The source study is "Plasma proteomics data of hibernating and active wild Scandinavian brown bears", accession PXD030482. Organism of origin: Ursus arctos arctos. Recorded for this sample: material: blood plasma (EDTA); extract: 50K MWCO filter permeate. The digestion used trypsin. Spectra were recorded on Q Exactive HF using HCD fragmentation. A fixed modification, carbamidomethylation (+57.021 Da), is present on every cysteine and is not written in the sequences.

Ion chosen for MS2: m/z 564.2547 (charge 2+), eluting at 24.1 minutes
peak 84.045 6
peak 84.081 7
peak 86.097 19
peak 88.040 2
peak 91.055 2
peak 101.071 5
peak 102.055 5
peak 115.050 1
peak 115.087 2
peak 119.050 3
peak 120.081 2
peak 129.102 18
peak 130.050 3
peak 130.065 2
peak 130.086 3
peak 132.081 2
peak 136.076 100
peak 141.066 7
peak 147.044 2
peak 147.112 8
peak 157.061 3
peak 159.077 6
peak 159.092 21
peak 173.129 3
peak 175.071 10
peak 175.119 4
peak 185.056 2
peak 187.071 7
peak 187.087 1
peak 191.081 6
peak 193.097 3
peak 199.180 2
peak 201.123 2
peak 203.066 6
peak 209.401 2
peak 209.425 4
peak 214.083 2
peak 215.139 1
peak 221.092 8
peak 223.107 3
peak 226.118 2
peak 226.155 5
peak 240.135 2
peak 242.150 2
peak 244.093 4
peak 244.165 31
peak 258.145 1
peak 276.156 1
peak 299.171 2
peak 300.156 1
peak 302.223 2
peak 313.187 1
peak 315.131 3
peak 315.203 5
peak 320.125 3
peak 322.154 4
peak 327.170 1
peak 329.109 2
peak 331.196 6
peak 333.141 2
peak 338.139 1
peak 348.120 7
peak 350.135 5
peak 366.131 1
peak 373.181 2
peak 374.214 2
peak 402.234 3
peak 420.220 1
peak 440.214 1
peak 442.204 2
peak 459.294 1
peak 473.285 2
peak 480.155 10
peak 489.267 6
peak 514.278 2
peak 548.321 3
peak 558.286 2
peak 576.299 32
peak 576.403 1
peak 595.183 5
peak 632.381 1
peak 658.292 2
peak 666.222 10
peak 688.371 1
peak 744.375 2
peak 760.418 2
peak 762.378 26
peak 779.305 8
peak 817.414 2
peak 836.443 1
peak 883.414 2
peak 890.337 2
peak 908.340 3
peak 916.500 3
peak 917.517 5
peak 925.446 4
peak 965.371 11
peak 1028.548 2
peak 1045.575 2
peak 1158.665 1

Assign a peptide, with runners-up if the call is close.
#1 DSYWSSSAPK (high)

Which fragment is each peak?
84.081  immonium K-NH3
88.040  a1
129.102  y1-H2O
130.086  y1-NH3
136.076  immonium Y
141.066  int(SA-H2O)
147.112  y1
159.077  int(SA)
159.092  immonium W
175.071  a2
185.056  b2-H2O
203.066  b2
226.155  y2-H2O
244.165  y2
315.203  y3
333.141  int(SSSA)
338.139  a3
348.120  b3-H2O
366.131  b3
373.181  y7-NH3++
402.234  y4
489.267  y5
558.286  y6-H2O
576.299  y6
744.375  y7-H2O
762.378  y7
925.446  y8